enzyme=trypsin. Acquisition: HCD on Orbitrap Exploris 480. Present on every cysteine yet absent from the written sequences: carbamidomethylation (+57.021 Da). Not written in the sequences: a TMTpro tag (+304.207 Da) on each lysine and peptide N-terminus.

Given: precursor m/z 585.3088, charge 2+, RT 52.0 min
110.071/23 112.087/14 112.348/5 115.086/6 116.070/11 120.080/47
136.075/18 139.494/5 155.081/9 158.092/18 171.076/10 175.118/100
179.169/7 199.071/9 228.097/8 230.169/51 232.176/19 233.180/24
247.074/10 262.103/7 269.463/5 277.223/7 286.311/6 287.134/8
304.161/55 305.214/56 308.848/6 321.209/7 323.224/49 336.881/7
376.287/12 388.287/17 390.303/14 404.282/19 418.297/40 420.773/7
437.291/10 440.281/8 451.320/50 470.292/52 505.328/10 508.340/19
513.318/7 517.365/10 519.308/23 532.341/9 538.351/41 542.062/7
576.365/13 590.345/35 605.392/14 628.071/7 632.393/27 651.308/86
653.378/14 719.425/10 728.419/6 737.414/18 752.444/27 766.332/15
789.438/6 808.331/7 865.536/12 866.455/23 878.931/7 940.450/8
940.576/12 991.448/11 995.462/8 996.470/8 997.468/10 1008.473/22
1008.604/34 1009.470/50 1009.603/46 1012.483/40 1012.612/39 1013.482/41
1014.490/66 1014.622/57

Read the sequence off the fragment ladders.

The neutral mass of the precursor (m/z 585.3088, 2+) is 1168.603 Da.

y series, C-terminal end first, starting from the mass of water plus a proton (19.018):
y1 175.118: +156.100 = R
y2 304.161: +129.043 = E
y? 651.308: +347.147 = a stretch of undetermined residues
y? 766.332: +115.024 = D
From the final y ion to the full peptide (MH+): 403.28 = V with the terminal +304.21

Reading from the N-terminal end, the b series starts at a proton (1.007):
b1 404.282: +403.275 = V with the terminal +304.21
b2 519.308: +115.026 = D
b3 590.345: +71.037 = A
b4 737.414: +147.069 = F
b5 866.455: +129.041 = E
The last b ion falls 285.14 short of MH+ minus water, which corresponds to a gap that could be E + R, or V + W

Match: VDAFEER, calculated mass 1168.605 Da.

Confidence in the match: 95%
Peaks accounted for: 112.087 immonium R-17 | 120.080 immonium F | 158.092 y1-17 | 175.118 y1 | 287.134 y2-17 | 304.161 y2 | 305.214 whole tag | 376.287 a1 | 404.282 b1 | 519.308 b2 | 590.345 b3 | 651.308 y5 | 737.414 b4 | 766.332 y6 | 866.455 b5